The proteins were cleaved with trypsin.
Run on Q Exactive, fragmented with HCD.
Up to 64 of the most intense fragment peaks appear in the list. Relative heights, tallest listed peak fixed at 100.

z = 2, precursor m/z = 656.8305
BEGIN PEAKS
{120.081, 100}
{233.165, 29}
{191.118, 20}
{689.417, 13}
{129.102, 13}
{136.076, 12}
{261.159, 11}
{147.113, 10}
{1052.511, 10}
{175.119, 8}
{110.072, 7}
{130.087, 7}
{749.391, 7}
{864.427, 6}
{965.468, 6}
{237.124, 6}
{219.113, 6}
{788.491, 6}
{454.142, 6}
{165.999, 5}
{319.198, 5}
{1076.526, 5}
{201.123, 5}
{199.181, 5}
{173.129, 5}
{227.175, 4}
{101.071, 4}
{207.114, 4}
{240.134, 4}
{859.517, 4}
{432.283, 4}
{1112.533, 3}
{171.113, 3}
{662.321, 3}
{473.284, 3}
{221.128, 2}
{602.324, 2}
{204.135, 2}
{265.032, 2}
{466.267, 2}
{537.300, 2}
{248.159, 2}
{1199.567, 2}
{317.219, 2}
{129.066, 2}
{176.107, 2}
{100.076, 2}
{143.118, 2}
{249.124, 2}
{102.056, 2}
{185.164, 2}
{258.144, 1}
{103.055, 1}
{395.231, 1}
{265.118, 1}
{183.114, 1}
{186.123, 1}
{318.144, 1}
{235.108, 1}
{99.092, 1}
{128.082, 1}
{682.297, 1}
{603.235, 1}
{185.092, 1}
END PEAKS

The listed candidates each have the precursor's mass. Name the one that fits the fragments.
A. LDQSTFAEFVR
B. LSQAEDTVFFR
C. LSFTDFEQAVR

C, i.e. LSFTDFEQAVR.

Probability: 99%
Fragment ions:
- 120.081: immonium F
- 175.119: y1
- 749.391: y6
- 864.427: y7
- 965.468: y8
- 201.123: b2
- 173.129: a2
- 101.071: immonium Q
- 1112.533: y9
- 473.284: y4
- 602.324: y5
- 1199.567: y10
- 102.056: immonium E
- 183.114: b2-H2O